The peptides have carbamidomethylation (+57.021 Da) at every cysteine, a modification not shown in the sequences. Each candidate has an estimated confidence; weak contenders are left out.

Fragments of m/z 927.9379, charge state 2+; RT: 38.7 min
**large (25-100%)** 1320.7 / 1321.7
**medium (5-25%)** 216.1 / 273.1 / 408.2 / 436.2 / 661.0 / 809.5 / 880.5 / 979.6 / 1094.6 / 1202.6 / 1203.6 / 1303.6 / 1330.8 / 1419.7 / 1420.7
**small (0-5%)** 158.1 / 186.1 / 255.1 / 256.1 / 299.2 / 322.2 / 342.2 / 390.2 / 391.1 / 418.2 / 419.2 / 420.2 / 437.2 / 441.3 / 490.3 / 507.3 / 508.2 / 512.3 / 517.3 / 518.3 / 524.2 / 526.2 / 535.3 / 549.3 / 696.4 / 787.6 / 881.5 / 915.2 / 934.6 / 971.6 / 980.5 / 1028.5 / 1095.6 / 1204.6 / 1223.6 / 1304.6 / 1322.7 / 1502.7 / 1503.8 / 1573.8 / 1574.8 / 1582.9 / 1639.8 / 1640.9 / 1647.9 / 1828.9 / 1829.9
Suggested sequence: NTGYVPEDVALFENMR
Confidence: confident, 99%
Modified residues: none; Molecular formula: C81H123N21O27S; Calculated mass: 1853.8618 Da; Error: -0.3 ppm; Matched intensity: 77%; Bonds covered: 12 of 15; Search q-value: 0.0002; Order not shown by the fragments: N1-T2, N14-R16
What each peak is:
- y1-NH3, 158.1
- b2, 216.1
- b3-H2O, 255.1
- b3, 273.1
- a4, 408.2
- b4-H2O, 418.2
- b4-NH3, 419.2
- y3, 420.2
- b4, 436.2
- b4 iso1, 437.2
- y8^2, 490.3
- a5, 507.3
- b5-H2O, 517.3
- b5, 535.3
- y4, 549.3
- y11^2, 661.0
- y5, 696.4
- y6, 809.5
- y7, 880.5
- y7 iso1, 881.5
- y8, 979.6
- y8 iso1, 980.5
- b10-H2O, 1028.5
- y9, 1094.6
- y9 iso1, 1095.6
- y10, 1223.6
- y11-NH3, 1303.6
- y11-NH3 iso1, 1304.6
- y11, 1320.7
- y11 iso1, 1321.7
- y12, 1419.7
- y12 iso1, 1420.7
- y13, 1582.9
- y14, 1639.8
- y14 iso1, 1640.9

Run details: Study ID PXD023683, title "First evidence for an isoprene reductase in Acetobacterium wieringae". The sample: organism: enrichment culture (Acetobacterium wieringae and Comamonas sp.); material: cells; medium: H2/bicarbonate minimal medium; treatment: isoprene; time: 10 days. Digestion of the proteins employed trypsin. These are HCD spectra acquired on Orbitrap Fusion Lumos. Fragment tolerance: 0.5 m/z.